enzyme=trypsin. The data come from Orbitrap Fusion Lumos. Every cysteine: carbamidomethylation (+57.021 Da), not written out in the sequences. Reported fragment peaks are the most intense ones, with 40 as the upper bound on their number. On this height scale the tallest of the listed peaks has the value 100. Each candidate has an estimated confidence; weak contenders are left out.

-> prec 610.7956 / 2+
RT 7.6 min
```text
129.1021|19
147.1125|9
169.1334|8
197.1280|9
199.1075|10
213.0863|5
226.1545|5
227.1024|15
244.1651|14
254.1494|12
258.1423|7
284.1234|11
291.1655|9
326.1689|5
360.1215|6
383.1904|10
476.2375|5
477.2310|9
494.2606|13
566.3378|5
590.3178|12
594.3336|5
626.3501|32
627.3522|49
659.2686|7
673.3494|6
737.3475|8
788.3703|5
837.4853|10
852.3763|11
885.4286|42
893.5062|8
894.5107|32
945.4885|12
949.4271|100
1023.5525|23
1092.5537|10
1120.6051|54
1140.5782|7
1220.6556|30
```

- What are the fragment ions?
    949.4271 y9
  885.4286 y9-CH4SO
  129.1021 y1-H2O
  244.1651 a3
  254.1494 b3-H2O
  590.3178 y6
  852.3763 y8
  291.1655 y3
  477.2310 y5
  147.1125 y1
  737.3475 y7
  659.2686 int. PDM[Oxidation]IAD
  673.3494 y7-CH4SO
  360.1215 int. PDM[Oxidation]
  326.1689 int. IPD

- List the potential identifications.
  - GTIPDM[Oxidation]IADSGK, 0.99

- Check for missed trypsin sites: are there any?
  Missed sites: 0.

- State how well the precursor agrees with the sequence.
  Since the calculated m/z is 610.7950, the error works out to +1.0 ppm.